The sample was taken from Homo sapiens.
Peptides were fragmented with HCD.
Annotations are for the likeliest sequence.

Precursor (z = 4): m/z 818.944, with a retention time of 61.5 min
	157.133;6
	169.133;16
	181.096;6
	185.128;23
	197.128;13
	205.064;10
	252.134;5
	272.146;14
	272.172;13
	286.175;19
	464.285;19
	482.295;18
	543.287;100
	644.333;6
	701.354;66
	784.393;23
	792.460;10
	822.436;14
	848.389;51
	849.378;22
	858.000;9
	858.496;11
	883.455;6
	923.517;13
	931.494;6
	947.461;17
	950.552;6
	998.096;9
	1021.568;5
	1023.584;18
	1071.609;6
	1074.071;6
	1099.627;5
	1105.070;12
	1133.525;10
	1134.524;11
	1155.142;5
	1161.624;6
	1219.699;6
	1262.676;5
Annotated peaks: 272.17 [y2+], 543.29 [y5+], 272.15 [y5++], 644.33 [y6+], 701.35 [y7+], 848.39 [y8+], 947.46 [y9+], 1133.53 [y11+], 1105.07 [y21++], 1161.62 [y22++], 185.13 [b2+], 286.18 [b3+], 482.30 [b5+], 784.39 [y8-CH4SO+], 883.46 [y9-CH4SO+], 464.29 [b5-H2O+], 792.46 [b16-H2O++], 998.10 [b20-NH3++], 1155.14 [b23-NH3++], 157.13 [a2+], 169.13 [internal PV-CO], 197.13 [internal PV], 205.06 [internal M(ox)G], 1134.52 [y11+ iso1]
Best candidate: LATPVPTASLLGNLRPPSLLQGEVM(ox)GTPSSPR
Confidence in the match: high
Modified residues: oxidation on M25
Formula: C143H242N40O45S
Monoisotopic mass: 3271.7598 Da
Explained intensity: 77%
Cleavages seen: 12 of 31
Organism: Homo sapiens
Residues whose order the peaks leave open: L1-A2, P4-V5, P6-L10, G12-Q21, G22-E23, P28-S30, P31-R32